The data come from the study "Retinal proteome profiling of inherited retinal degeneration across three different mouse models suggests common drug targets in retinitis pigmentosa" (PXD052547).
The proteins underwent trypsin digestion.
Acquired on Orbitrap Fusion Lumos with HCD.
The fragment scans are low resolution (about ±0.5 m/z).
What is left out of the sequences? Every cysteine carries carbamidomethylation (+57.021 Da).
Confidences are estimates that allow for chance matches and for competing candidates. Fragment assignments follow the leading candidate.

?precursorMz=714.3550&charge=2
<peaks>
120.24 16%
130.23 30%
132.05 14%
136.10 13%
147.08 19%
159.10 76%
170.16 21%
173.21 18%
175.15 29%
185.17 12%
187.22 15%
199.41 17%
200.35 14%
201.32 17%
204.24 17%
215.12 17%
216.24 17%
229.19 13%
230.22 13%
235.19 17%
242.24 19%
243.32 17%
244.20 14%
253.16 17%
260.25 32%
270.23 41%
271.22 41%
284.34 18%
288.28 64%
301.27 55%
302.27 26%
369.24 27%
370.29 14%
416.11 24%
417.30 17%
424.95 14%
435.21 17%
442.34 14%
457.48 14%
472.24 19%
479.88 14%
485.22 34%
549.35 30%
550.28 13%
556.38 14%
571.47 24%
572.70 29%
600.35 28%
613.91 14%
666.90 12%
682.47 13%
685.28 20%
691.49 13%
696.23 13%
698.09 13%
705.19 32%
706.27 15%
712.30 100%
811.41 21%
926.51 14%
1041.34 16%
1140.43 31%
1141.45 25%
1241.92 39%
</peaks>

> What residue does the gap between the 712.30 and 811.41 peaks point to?
That is a gap of 99.11, so it matches valine (V) (residue mass 99.07).

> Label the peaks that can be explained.
175.15: y1
435.21: y3
549.35: y4
712.30: y5
811.41: y6
926.51: y7
1041.34: y8
1241.92: y10
369.24: b3-H2O
260.25: a2
270.23: y2-H2O or b2-H2O
288.28: y2 or b2
1140.43: y9 or b9
705.19: precursor-H2O^2+
120.24: immonium F
136.10: immonium Y
550.28: y4 M+1

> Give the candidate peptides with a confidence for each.
  WTVDDVYNFIR: confident

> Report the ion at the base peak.
Peak at m/z 712.30, assigned y5: the last 5 residues (YNFIR), charge 1+.

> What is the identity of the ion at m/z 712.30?
Peak at m/z 712.30, assigned y5: the last 5 residues (YNFIR), charge 1+.